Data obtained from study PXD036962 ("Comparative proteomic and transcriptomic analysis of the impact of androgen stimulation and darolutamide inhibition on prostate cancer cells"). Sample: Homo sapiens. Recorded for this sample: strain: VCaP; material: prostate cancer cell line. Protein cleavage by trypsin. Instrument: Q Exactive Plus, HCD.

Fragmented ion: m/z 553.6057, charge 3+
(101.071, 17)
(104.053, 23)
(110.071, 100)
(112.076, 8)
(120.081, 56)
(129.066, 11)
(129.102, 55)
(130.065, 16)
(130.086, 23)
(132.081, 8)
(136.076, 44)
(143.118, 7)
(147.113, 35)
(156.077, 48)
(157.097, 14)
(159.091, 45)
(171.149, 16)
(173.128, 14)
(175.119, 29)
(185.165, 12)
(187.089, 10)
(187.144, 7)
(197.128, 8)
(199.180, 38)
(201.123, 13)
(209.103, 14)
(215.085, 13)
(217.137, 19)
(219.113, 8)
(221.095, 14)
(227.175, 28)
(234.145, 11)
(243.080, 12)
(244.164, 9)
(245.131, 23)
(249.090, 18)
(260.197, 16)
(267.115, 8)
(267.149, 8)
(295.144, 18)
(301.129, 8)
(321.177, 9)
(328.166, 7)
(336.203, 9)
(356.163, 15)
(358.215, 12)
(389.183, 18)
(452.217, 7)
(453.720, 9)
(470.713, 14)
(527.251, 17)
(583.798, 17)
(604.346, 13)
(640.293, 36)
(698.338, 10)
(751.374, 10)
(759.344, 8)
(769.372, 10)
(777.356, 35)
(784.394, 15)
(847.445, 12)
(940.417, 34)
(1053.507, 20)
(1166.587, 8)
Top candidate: M(ox)TMLLLYHSTMSSK
Probability: 60%
Could also be: MTM(ox)LLLYHSTMSSK, 40%
Positional isomers that this scan does not fully resolve.
Neutral mass: 1657.795 Da
Matched peaks under the best match: 104.053 (imm M); 110.071 (imm H); 129.102 (y1-H2O+); 130.086 (y1-NH3+); 136.076 (imm Y); 147.113 (y1+); 221.095 (a2+); 234.145 (y2+); 249.090 (b2+); 321.177 (y3+); 358.215 (int MLL); 389.183 (y7++); 452.217 (y4+); 470.713 (y8++); 527.251 (y9++); 583.798 (y10++); 640.293 (y6+); 759.344 (y7-H2O+); 777.356 (y7+); 940.417 (y8+); 1053.507 (y9+); 1166.587 (y10+)